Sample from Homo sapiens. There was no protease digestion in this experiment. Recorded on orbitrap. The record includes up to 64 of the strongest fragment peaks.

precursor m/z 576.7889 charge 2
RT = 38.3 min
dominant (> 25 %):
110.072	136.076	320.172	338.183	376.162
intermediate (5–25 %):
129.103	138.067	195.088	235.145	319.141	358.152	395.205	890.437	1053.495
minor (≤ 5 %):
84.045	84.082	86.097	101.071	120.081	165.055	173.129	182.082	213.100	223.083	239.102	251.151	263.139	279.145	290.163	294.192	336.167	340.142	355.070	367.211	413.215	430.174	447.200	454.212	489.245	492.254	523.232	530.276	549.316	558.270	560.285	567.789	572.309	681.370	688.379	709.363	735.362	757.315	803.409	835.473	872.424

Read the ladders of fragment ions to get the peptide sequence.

A precursor at m/z 576.7889 with charge 2+ means a neutral mass of 1151.563 Da.

Reading from the C-terminal end, the y series starts at water plus a proton (19.018):
y1 182.082: +163.064 = Y
y2 319.141: +137.059 = H
y3 447.200: +128.059 = Q
y4 560.285: +113.085 = L/I
y5 688.379: +128.094 = K
y6 803.409: +115.030 = D
y7 890.437: +87.028 = S
y8 1053.495: +163.058 = Y
Final y -> MH+: 99.08 = V

The peptide in the match is VYSDKLQHY, at 1151.561 Da by calculation. Telling L from I takes more than these masses.

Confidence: 0.99
Fragment ions:
182.082,y1
319.141,y2
447.200,y3
560.285,y4
688.379,y5
803.409,y6
890.437,y7
1053.495,y8
263.139,b2
430.174,y3-NH3
872.424,y7-H2O
235.145,a2
567.789,precursor-H2O^2+
84.045,immonium Q-NH3
84.082,immonium K-NH3
86.097,immonium L/I
101.071,immonium Q
110.072,immonium H
136.076,immonium Y